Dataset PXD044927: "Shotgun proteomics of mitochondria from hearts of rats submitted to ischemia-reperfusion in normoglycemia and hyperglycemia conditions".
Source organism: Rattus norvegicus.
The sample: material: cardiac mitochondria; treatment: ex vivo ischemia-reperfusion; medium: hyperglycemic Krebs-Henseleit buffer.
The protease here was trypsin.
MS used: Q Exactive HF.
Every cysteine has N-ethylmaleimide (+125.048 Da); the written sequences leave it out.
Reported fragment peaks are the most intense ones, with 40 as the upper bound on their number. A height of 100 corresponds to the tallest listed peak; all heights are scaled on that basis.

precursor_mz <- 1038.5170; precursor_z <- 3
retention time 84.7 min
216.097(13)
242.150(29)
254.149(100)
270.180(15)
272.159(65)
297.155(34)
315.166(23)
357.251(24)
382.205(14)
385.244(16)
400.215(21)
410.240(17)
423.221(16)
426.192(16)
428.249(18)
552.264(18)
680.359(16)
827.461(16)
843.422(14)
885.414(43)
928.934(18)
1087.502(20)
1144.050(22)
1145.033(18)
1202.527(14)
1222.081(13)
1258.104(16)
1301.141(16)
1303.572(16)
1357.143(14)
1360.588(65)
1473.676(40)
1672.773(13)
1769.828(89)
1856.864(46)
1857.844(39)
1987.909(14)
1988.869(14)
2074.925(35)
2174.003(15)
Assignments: 216.097 (internal QS); 242.150 (internal LQ); 254.149 (b3-H2O); 270.180 (internal GVI); 272.159 (b3); 297.155 (internal PAQ); 315.166 (internal SAGV); 357.251 (a4); 385.244 (b4); 410.240 (internal PAQL); 423.221 (y3); 552.264 (y4); 680.359 (y5); 827.461 (b9); 843.422 (y6); 885.414 (y14 2+); 928.934 (y15 2+); 1087.502 (y18 2+); 1144.050 (y19 2+); 1202.527 (y8); 1222.081 (y21 2+); 1301.141 (y23 2+); 1303.572 (y9); 1360.588 (y10); 1473.676 (y11); 1672.773 (y13); 1769.828 (y14); 1856.864 (y15); 1987.909 (y16); 2074.925 (y17); 2174.003 (y18)
Candidate: ISALQSAGVIVSMSPAQLGTCMYKEFEK
Conf.: near certain, 99%
Molecular formula: C137H221N33O43S3
Theoretical neutral mass: 3112.5283 Da
Share of listed intensity explained: 84%
Bond coverage: 19 of 27
Species: Rattus norvegicus
Observed mass: 3112.529 Da
Order not fixed by the main ion series: I1-A3, S6-A7, G8-V9, A16-Q17, C21-M22, F26-K28